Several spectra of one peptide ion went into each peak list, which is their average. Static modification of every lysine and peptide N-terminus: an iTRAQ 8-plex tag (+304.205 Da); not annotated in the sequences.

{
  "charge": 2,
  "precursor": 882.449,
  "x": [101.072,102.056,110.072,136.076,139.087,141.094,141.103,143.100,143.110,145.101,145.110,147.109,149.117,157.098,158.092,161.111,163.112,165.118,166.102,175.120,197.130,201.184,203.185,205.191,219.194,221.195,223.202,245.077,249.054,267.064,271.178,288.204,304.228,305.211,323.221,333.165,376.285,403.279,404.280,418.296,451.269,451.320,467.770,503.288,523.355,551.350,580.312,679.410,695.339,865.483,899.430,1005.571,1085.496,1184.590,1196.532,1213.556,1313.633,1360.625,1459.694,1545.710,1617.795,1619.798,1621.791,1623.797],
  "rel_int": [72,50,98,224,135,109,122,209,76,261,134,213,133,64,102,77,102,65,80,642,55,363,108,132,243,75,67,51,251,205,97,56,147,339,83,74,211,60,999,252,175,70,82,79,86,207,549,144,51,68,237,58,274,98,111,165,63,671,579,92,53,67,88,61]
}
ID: VFQGEGFDEYLR [99%]
Mods: only the fixed ones
Chemical formula: C74[13C]7H118N19[15N]O24
Explained intensity: 52%
Bond coverage: 9 of 11
Protein match: Ribosomal RNA large subunit methyltransferase E (rlmE, P0C0R7)
Residues whose order the peaks leave open: G4-E5, G6-F7
Ions assigned:
imm. Q	101.07
imm. E	102.06
imm. Y	136.08
y1-NH3	158.09
y1	175.12
int(DE)	245.08
y2-NH3	271.18
y2	288.20
whole tag	305.21
a1	376.29
b1	404.28
y3	451.27
a2	523.36
b2	551.35
y4	580.31
b3	679.41
y5	695.34
b5	865.48
y7	899.43
y9	1085.50
b8	1184.59
y10-NH3	1196.53
y10	1213.56
b9	1313.63
y11	1360.63

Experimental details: The sample under study is from Escherichia coli. Frag. method: HCD.